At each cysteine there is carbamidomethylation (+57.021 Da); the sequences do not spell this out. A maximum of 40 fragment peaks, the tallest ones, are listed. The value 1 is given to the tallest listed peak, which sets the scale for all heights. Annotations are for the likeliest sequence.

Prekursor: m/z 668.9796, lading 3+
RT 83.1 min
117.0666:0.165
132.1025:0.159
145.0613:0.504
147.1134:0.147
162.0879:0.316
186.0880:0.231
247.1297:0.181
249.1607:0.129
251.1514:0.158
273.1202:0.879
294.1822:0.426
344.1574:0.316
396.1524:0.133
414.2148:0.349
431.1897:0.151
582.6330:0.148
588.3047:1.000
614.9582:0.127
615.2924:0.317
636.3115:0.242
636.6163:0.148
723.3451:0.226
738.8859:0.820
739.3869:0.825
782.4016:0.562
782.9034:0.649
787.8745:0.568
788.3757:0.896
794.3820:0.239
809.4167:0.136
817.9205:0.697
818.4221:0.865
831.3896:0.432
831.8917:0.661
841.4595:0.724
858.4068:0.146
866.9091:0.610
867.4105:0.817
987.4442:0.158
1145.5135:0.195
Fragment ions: [(132.10, "y1"), (247.13, "y2"), (588.30, "y5"), (841.46, "y7"), (787.87, "y13++"), (831.39, "y14++"), (866.91, "y15++"), (145.06, "b2"), (273.12, "b3"), (344.16, "b4"), (431.19, "b5"), (738.89, "y13-H3PO4++"), (782.40, "y14-H3PO4++"), (817.92, "y15-H3PO4++"), (117.07, "a2"), (186.09, "int. GQ"), (739.39, "y13-H3PO4++ isotope"), (782.90, "y14-H3PO4++ isotope"), (788.38, "y13++ isotope"), (818.42, "y15-H3PO4++ isotope"), (831.89, "y14++ isotope"), (867.41, "y15++ isotope")]
Call: SGQASPSRPES[Phospho]PRPPFDL - 0.80 or SGQASPS[Phospho]RPESPRPPFDL - 0.10
The site of the modification is ambiguous.
Protein match: Dynamin-1 (DNM1, Q05193)
Precursor neutral mass: 2003.917 Da

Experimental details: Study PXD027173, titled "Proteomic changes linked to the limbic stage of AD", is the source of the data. The analysed material came from Homo sapiens. Sample conditions: material: brain tissue, perirhinal cortex; clinical group: Alzheimer's disease (Braak stage III-IV); extract: Fe(III)-IMAC phosphopeptide enrichment. Digestion of the proteins employed trypsin. Fragmentation was carried out by HCD, with Q Exactive HF as the instrument.